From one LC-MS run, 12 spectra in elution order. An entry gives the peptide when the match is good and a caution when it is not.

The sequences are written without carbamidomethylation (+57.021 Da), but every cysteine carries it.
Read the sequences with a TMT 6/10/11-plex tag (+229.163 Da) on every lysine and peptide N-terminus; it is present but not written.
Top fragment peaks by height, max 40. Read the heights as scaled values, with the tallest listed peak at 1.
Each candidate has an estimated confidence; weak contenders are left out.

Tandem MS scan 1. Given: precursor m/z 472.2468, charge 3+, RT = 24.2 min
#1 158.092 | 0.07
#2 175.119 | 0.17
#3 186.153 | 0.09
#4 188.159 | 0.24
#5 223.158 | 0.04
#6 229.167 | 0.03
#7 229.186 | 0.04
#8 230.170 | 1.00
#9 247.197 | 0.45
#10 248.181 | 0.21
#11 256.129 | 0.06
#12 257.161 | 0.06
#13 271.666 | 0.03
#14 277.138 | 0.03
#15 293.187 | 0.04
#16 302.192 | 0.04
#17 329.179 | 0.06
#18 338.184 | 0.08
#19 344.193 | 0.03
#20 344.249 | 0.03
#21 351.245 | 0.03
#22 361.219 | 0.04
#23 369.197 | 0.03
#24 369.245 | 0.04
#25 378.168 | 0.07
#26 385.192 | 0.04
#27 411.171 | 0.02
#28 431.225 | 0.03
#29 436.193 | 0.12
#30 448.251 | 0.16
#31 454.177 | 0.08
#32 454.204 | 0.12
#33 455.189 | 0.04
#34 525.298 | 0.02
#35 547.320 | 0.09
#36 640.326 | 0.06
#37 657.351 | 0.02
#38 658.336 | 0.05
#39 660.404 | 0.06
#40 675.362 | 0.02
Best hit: RS[Phospho]SDIVSSVR
Confidence in the match: 60%
Lower-ranked matches: RSS[Phospho]DIVSSVR [40%]
Source protein: GTPase-activating protein and VPS9 domain-containing protein 1 (GAPVD1, Q14C86) | Observed mass: 1413.719 Da
Explained peaks for the first candidate:
230.170  whole tag
175.119  y1
448.251  y4
547.320  y5
158.092  y1-NH3
378.168  b4++
329.179  b4-H3PO4++
660.404  y6
257.161  y2-NH3
361.219  y3
271.666  b3-H3PO4++
277.138  b2++
431.225  y4-NH3
344.193  y3-NH3
657.351  b4-H3PO4

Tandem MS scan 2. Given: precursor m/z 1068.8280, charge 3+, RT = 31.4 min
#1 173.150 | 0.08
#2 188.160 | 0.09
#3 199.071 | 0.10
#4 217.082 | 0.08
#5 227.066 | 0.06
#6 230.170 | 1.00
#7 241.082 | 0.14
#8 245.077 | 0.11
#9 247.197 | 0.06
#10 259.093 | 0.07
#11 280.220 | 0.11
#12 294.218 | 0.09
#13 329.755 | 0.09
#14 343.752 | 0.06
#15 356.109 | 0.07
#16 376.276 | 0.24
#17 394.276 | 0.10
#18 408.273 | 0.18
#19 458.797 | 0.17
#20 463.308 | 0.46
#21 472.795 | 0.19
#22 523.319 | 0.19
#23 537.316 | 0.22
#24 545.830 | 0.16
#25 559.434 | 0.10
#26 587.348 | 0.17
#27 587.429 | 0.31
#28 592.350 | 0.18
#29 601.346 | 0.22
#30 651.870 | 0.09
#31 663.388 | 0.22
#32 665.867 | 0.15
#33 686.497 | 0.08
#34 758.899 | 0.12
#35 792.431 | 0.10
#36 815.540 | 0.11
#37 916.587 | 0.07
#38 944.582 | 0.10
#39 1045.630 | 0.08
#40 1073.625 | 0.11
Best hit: unassigned
Observed mass: 3203.462 Da

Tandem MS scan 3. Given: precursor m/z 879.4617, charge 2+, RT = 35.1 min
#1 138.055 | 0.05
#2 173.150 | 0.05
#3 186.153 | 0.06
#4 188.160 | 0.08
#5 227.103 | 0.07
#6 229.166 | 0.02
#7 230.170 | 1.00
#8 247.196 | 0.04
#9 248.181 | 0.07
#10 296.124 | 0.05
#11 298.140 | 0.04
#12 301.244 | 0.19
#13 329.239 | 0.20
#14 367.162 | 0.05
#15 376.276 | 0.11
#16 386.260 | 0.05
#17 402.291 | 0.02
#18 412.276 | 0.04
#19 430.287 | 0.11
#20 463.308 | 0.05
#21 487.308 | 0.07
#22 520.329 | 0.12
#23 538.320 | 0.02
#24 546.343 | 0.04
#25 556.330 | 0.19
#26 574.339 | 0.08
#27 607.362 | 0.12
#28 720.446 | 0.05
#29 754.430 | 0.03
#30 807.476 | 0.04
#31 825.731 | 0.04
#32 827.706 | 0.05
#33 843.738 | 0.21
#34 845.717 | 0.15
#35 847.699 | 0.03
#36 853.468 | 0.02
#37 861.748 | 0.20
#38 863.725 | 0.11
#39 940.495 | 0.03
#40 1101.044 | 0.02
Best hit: VTGS[Phospho]PEASISGSK
Confidence in the match: 95%
Precursor error: +4.2 ppm | Matched intensity: 60% | Backbone bonds with an ion: 9 of 12 | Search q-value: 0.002 | Source protein: Neuroblast differentiation-associated protein AHNAK (AHNAK, Q09666) | Observed mass: 1756.909 Da
Explained peaks:
230.170  whole tag
329.239  b1
301.244  a1
556.330  b4-H3PO4
607.362  y4
520.329  y3
376.276  y1
430.287  b2
487.308  b3
463.308  y2
720.446  y5
298.140  int. PEA
412.276  b2-H2O
807.476  y6
940.495  b8-H3PO4
853.468  b7-H3PO4
402.291  a2

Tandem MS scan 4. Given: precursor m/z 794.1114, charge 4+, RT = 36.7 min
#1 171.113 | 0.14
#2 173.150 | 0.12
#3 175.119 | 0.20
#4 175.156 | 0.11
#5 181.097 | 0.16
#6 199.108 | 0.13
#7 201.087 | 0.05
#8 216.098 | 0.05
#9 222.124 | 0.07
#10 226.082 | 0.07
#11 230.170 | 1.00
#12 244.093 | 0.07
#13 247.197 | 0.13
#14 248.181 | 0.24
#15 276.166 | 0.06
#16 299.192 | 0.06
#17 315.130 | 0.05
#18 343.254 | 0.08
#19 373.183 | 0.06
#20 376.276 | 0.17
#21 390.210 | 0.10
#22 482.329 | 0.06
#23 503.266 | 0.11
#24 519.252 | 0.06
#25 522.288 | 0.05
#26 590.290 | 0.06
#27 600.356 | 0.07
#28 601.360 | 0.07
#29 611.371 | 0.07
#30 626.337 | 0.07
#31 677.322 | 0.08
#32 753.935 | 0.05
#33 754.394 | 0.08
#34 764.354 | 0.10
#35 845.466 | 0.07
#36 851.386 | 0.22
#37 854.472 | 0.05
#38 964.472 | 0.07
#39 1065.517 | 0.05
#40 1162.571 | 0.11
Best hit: LREQGTESRS[Phospho]S[Phospho]T[Phospho]PLPTISSSAENTR
Confidence in the match: 30%
Lower-ranked matches: LREQGTES[Phospho]RSS[Phospho]T[Phospho]PLPTISSSAENTR [25%]; LREQGTES[Phospho]RS[Phospho]ST[Phospho]PLPTISSSAENTR [20%]; LREQGTES[Phospho]RS[Phospho]S[Phospho]TPLPTISSSAENTR [10%]
Observed mass: 3172.416 Da
Explained peaks for the first candidate:
230.170  whole tag
851.386  y8
175.119  y1
1162.571  y11
390.210  y3
764.354  y7
677.322  y6
343.254  b1
964.472  y9
611.371  b3-NH3
590.290  y5
482.329  b2-NH3
373.183  y3-NH3
276.166  y2
519.252  y4
522.288  b7++
1065.517  y10
315.130  int. EQG

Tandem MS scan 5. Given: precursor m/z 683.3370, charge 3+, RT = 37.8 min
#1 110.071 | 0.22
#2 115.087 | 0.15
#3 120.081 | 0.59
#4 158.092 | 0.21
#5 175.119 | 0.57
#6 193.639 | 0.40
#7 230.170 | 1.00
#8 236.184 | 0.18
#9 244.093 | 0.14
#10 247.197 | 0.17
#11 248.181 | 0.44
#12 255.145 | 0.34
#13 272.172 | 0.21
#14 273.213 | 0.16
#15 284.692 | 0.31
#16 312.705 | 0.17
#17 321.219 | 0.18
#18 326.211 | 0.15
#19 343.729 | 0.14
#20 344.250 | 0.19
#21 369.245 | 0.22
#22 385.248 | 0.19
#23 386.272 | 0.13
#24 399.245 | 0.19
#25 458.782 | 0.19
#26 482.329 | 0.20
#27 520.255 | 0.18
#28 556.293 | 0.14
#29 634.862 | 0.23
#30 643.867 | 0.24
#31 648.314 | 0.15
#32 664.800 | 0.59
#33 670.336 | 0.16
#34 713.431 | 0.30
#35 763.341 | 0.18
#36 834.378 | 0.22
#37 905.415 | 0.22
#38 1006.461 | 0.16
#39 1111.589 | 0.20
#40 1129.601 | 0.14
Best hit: RLSTQFT[Phospho]AAN[Deamidated]ELACR
Confidence in the match: 25%
Observed mass: 2046.989 Da
Explained peaks:
230.170  whole tag
120.081  imm(F)
175.119  y1
193.639  b1++
284.692  b3-H2O++
834.378  y7
905.415  y8
158.092  y1-NH3
482.329  b2-NH3
399.245  b5-H2O++
763.341  y6
648.314  y5
386.272  b1

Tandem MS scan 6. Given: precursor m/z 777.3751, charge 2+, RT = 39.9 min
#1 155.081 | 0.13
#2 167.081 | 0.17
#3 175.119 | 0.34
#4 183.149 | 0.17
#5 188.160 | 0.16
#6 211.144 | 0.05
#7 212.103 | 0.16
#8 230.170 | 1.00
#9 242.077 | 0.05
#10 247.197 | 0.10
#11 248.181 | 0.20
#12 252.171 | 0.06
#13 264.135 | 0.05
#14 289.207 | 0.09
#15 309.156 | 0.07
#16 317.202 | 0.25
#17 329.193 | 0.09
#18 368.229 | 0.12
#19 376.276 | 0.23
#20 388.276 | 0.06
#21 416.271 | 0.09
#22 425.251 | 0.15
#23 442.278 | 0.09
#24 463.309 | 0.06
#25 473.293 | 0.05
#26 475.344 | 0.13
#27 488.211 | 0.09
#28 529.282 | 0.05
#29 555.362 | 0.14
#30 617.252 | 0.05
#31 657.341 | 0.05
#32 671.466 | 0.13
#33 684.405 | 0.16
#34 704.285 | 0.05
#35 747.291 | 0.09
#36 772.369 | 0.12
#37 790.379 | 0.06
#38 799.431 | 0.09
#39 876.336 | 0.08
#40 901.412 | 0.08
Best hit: SVGS[Phospho]DDELGPIR
Confidence in the match: 99%
Precursor error: +1.2 ppm | Matched intensity: 54% | Backbone bonds with an ion: 8 of 11 | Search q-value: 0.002 | Source protein: Rho GTPase-activating protein 35 (ARHGAP35, Q9NRY4) | Observed mass: 1552.736 Da
Explained peaks:
230.170  whole tag
175.119  y1
317.202  b1
684.405  y6
425.251  y4-NH3
555.362  y5
772.369  b6-H3PO4
368.229  y3-NH3
289.207  a1
799.431  y7
442.278  y4
416.271  b2
901.412  b7-H3PO4
388.276  a2
657.341  b5-H3PO4
473.293  b3

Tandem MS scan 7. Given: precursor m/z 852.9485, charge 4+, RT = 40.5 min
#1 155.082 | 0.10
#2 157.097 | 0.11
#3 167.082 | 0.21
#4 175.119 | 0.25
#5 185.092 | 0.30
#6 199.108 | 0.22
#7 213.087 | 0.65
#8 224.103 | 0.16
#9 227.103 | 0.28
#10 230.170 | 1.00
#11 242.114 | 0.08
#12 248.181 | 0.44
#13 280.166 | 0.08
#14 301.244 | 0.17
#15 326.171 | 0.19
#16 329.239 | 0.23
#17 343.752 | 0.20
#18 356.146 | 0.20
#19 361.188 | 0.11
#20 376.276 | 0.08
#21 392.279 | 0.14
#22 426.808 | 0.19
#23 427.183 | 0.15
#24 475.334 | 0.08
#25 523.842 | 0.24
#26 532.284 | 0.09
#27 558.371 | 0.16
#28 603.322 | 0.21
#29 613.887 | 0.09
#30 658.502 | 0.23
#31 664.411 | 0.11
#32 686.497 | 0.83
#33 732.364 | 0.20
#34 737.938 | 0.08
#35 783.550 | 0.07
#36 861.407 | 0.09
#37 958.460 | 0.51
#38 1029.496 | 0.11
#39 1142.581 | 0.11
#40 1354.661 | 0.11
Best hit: VKPPPS[Phospho]PTTEGPSLQPDLAPEEAAGTQR
Confidence in the match: 85%
Precursor error: +7.9 ppm | Matched intensity: 85% | Backbone bonds with an ion: 12 of 27 | Source protein: PALM2-AKAP2 fusion protein (PALM2AKAP2, Q9Y2D5) | Observed mass: 3407.765 Da
Explained peaks:
230.170  whole tag
686.497  b2
213.087  int. PD
958.460  y9
185.092  int. PS
227.103  int. PE
175.119  y1
523.842  b6-H3PO4++
658.502  a2
329.239  b1
199.108  int. PT
603.322  y6
167.082  int. PS-H2O
356.146  int. PEE
732.364  y7
343.752  b2++
326.171  int. PDL
301.244  a1
224.103  int. GPS-H2O
427.183  int. APEE
392.279  b3++
157.097  int. PS-CO
1029.496  y10
1142.581  y11
1354.661  y13
155.082  int. GP
861.407  y8
532.284  y5
242.114  int. GPS
737.938  b10-H3PO4++
783.550  b3

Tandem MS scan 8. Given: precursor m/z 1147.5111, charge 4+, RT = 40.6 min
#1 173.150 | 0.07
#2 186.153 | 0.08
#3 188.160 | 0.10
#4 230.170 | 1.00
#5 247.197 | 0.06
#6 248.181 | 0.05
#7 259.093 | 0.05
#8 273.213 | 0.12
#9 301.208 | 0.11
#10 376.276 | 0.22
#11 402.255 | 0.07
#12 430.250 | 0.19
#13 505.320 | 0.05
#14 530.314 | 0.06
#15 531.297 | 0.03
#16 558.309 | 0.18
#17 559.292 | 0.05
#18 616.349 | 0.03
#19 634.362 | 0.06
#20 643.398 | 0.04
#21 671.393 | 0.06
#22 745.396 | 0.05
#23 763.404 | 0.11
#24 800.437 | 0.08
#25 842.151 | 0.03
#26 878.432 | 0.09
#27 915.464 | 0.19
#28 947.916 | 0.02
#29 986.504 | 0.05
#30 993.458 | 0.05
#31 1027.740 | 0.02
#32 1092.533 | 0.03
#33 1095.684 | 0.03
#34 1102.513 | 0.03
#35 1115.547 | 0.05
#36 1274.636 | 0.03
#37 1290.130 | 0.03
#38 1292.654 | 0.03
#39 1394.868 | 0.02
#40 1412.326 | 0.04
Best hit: AEQLQ[Deamidated]DAEEEKDDS[Phospho]NEEENKDS[Phospho]LVDDEEEK
Confidence in the match: 90%
Precursor error: -3.0 ppm | Matched intensity: 81% | Backbone bonds with an ion: 15 of 29 | Source protein: Thioredoxin-related transmembrane protein 4 (TMX4, Q9H1E5) | Observed mass: 4586.015 Da
Explained peaks:
230.170  whole tag
376.276  y1
915.464  b6
430.250  b2
558.309  b3
273.213  a1
763.404  y4
301.208  b1
878.432  y5
800.437  b5
402.255  a2
530.314  a3
671.393  b4
634.362  y3
1115.547  b8
745.396  y4-H2O
993.458  y6
259.093  int. EE
986.504  b7
505.320  y2
643.398  a4
1092.533  y7
1274.636  y9-H3PO4
616.349  y3-H2O

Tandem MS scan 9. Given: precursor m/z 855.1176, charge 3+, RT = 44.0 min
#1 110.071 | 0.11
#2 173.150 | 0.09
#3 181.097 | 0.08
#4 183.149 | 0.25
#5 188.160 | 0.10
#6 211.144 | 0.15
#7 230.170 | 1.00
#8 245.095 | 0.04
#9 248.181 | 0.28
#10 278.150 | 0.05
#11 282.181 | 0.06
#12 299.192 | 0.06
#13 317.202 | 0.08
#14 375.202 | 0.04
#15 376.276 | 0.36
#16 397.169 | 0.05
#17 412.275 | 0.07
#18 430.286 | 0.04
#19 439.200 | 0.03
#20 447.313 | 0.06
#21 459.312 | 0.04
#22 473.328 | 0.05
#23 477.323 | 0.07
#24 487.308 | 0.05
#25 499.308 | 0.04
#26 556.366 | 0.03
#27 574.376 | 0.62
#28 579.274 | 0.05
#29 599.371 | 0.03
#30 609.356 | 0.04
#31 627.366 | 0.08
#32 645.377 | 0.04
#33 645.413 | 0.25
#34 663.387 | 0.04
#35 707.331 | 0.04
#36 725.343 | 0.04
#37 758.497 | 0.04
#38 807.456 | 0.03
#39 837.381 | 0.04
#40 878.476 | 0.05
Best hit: S[Phospho]LSQPTPPPM[Oxidation]PILSQSEAK selected as M+1
Confidence in the match: 80%
Lower-ranked matches: SLS[Phospho]QPTPPPM[Oxidation]PILSQSEAK selected as M+1 [10%]
Source protein: Microtubule-actin cross-linking factor 1, isoforms 6/7 (MACF1, O94854) | Observed mass: 2562.331 Da (M+1 peak)
Explained peaks for the first candidate:
230.170  whole tag
376.276  y1
627.366  b4-H3PO4
412.275  b2-H3PO4
447.313  y2
878.476  y6
579.274  b3-H2O
397.169  b1
725.343  b4
663.387  y4
645.377  y4-H2O
707.331  b4-H2O
430.286  y2-NH3
499.308  b3-H3PO4
439.200  int. PPPM[Oxidation]

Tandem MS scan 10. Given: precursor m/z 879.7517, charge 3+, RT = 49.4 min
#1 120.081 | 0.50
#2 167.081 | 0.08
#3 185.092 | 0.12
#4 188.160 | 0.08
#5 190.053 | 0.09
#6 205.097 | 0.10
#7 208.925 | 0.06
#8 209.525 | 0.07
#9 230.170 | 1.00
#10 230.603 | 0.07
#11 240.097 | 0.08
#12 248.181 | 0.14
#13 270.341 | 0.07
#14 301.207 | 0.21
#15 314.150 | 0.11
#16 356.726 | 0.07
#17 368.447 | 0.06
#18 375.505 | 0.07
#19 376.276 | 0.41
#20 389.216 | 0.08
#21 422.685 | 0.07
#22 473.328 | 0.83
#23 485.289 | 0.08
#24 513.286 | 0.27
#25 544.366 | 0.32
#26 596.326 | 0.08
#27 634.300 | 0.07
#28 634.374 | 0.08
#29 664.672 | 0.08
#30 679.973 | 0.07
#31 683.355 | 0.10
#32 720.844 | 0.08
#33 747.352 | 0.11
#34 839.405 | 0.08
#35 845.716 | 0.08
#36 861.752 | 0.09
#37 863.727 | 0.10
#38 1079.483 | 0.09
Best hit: APDM[Oxidation]SS[Phospho]SEEFPSFGAQVAPK selected as M+1
Confidence in the match: 45%
Lower-ranked matches: APDM[Oxidation]SSS[Phospho]EEFPSFGAQVAPK selected as M+1 [30%]; APDM[Oxidation]SSSEEFPS[Phospho]FGAQVAPK selected as M+1 [10%]; APDM[Oxidation]S[Phospho]SSEEFPSFGAQVAPK selected as M+1 [5%]
Source protein: Vigilin (HDLBP, Q00341) | Observed mass: 2636.233 Da (M+1 peak)
Explained peaks for the first candidate:
230.170  whole tag
473.328  y2
120.081  imm(F)
376.276  y1
544.366  y3
513.286  b3
301.207  b1
185.092  int. PS
747.352  b5
205.097  int. FG
683.355  b5-CH4SO
167.081  int. PS-H2O
596.326  b4-CH4SO
485.289  a3

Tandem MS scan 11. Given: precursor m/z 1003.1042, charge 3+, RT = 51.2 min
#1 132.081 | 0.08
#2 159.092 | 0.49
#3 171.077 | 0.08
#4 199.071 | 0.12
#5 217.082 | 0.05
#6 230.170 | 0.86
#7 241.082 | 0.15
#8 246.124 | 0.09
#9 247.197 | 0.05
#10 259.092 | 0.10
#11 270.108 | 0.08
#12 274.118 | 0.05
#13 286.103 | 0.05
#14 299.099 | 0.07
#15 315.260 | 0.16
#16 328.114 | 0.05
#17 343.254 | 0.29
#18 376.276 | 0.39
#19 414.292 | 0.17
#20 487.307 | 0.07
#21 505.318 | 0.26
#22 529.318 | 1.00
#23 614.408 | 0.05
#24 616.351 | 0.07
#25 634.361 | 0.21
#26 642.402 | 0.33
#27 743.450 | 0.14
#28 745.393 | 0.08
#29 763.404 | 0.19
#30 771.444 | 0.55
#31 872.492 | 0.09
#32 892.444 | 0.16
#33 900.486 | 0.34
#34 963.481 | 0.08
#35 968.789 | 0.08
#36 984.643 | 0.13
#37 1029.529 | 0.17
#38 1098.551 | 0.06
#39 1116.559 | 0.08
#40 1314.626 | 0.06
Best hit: LADLEEESES[Phospho]WDNSEAEEEEK selected as M+1
Confidence in the match: 60%
Lower-ranked matches: LADLEEESESWDNS[Phospho]EAEEEEK selected as M+1 [25%]; LADLEEESES[Phospho]WDN[Deamidated]SEAEEEEK [10%]
Source protein: Folliculin (FLCN, Q8NFG4) | Observed mass: 3006.291 Da (M+1 peak)
Explained peaks for the first candidate:
529.318  b3
230.170  whole tag
771.444  b5
159.092  imm(W)
376.276  y1
900.486  b6
642.402  b4
343.254  b1
505.318  y2
634.361  y3
763.404  y4
1029.529  b7
414.292  b2
892.444  y5
315.260  a1
241.082  int. EE-H2O
743.450  a5
199.071  int. ES-H2O
259.092  int. EE
872.492  a6
745.393  y4-H2O
1116.559  b8
963.481  y6
487.307  y2-H2O
616.351  y3-H2O
1098.551  b8-H2O
1314.626  b10-H3PO4
217.082  int. ES
614.408  a4

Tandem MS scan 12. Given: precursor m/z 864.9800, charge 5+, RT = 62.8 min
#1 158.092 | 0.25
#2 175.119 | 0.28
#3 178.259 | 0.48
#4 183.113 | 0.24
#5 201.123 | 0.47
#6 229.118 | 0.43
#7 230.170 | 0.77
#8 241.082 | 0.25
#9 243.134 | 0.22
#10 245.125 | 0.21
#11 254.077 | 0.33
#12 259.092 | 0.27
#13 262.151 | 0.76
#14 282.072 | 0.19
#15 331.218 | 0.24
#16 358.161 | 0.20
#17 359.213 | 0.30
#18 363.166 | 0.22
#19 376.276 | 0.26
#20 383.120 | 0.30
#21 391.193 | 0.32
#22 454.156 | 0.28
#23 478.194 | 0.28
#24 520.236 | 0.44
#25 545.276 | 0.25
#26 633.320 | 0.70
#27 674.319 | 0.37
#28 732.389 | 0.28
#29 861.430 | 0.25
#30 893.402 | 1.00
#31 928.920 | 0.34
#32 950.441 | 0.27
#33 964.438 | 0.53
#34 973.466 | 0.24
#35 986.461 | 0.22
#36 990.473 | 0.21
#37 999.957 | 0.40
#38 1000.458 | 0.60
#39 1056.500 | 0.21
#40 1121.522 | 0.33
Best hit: EGEELGEGERPEEDAAALELS[Phospho]S[Phospho]DEAVEVEEVIEESR selected as M+1
Confidence in the match: 90%
Matched intensity: 76% | Backbone bonds with an ion: 17 of 35 | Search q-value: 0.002 | Source protein: Caveolae-associated protein 1 (CAVIN1, Q6NZI2) | Observed mass: 4319.864 Da (M+1 peak)
Explained peaks:
893.402  b14++
230.170  whole tag
262.151  y2
633.320  y5
1000.458  b17++ isotope
964.438  b16++
201.123  int. VE-CO
520.236  y4
229.118  int. VE
999.957  b17++
674.319  b4
928.920  b15++
391.193  y3
359.213  b1
175.119  y1
732.389  y6
259.092  int. EE
545.276  b3
861.430  y7
158.092  y1-NH3
241.082  int. EE-H2O
973.466  b7
331.218  a1
243.134  int. EL
990.473  y8
1056.500  b18++
245.125  y2-NH3
358.161  int. EVE

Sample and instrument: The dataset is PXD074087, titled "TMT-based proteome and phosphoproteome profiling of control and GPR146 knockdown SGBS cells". Sample: Homo sapiens. Conditions of this sample: strain: SGBS; material: preadipocyte cells; extract: TiO2-enriched phosphopeptides; multiplexed conditions: control and GPR146 knockdown, 3 replicates each. Digestion: trypsin. Measured on Orbitrap Fusion Lumos (HCD).